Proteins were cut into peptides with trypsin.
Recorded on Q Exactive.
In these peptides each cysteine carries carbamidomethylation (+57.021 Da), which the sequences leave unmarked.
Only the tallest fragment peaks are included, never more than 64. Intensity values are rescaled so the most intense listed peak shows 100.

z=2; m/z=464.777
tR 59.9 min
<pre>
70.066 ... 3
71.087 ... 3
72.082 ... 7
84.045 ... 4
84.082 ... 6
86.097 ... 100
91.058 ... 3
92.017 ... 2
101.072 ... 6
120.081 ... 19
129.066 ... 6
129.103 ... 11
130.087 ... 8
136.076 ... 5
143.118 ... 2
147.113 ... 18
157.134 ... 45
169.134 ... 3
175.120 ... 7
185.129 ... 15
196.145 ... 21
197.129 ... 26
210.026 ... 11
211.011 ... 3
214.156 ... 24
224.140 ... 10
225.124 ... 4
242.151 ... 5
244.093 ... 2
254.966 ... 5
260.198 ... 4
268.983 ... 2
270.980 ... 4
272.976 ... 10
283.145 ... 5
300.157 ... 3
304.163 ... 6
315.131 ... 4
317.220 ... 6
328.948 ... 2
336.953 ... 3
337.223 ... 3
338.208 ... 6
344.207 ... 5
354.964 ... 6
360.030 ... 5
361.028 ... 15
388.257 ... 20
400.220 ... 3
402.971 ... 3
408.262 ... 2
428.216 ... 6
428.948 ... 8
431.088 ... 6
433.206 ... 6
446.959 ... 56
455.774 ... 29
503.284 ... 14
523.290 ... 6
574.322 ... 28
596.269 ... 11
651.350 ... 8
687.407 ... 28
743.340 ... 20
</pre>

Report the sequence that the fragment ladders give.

The neutral mass of the precursor (m/z 464.777, 2+) is 927.539 Da.

y ladder, read from the C-terminal end, beginning with water plus a proton (19.018):
y1 147.113: +128.095 = K
y2 260.198: +113.085 = L/I
y3 317.220: +57.022 = G
y4 388.257: +71.037 = A
y5 503.284: +115.027 = D
y6 574.322: +71.038 = A
y7 687.407: +113.085 = L/I
Subtract the last y ion from the whole peptide (MH+): 241.14 = a gap that may be L/I + Q (this step gives no order)

These steps get as far as {241.14}LADAGLK, leaving the gaps open. Each L may be isoleucine.

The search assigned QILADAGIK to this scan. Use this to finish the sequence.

The gap of 241.14 is QI, calculated 241.143.
The whole peptide comes to 927.539 Da, against 927.539 measured.

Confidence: 0.99
Assigned peaks:
- 84.045: imm. Q-NH3
- 84.082: imm. K-NH3
- 86.097: imm. L/I
- 101.072: a1
- 129.066: internal AG
- 129.103: y1-H2O
- 130.087: y1-NH3
- 147.113: y1
- 157.134: internal LA-CO
- 185.129: internal LA
- 214.156: a2
- 224.140: b2-H2O
- 225.124: b2-NH3
- 242.151: b2
- 244.093: internal DAG
- 260.198: y2
- 300.157: internal LAD
- 315.131: internal ADAG
- 317.220: y3
- 337.223: b3-H2O
- 338.208: b3-NH3
- 344.207: y7 2+
- 388.257: y4
- 408.262: b4-H2O
- 455.774: precursor-H2O 2+
- 503.284: y5
- 523.290: b5-H2O
- 574.322: y6
- 651.350: b7-H2O
- 687.407: y7